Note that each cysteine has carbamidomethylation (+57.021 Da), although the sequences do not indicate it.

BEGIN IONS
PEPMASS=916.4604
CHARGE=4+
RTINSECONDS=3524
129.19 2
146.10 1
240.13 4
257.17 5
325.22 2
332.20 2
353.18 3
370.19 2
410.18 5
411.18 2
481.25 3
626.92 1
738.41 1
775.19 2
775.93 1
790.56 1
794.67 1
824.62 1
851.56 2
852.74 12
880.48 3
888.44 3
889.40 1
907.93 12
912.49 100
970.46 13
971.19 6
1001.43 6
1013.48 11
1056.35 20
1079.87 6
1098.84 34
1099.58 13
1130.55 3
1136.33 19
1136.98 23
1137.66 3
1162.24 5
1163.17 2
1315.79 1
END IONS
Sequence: QQIGAQEGGPFRAPSVETMVLYTGEKPSEKDQGK
Certainty: 0.90
Competing matches: nothing close
Mass error: +2.1 ppm | Matched intensity: 40% | Bonds covered: 9 of 33 | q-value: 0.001 | Species: Mus musculus | Precursor neutral mass: 3661.812 Da | Order not fixed by the main ion series: G8-A13, P14-K26, P27-D31, Q32-K34
Ions assigned: b(2)-NH3 at 240.13, b(2) at 257.17, y(3) at 332.20, b(3) at 370.19, b(4)-NH3 at 410.18, b(4)-NH3 isotope at 411.18, b(5)-NH3 at 481.25, y(21)^3 at 775.19, y(8) at 888.44, y(8) isotope at 889.40, y(27)^3 at 970.46, y(28)^3 at 1013.48, y(29)^3 at 1056.35, y(30)^3 at 1079.87, y(31)^3 or b(21)^2 at 1098.84, y(32)^3 at 1136.33, y(21)^2 at 1162.24

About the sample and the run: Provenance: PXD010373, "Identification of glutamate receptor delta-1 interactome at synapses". The material is from Mus musculus. Sample conditions: strain: Swiss; material: brain synaptic membrane fraction; time: postnatal day 15; extract: immunoprecipitation, on-bead tryptic digest. Peptides were produced with trypsin as the protease. The spectra come from Orbitrap Fusion Lumos, and fragmentation was by HCD. Fragments were measured at unit resolution, so match them within 0.5 m/z.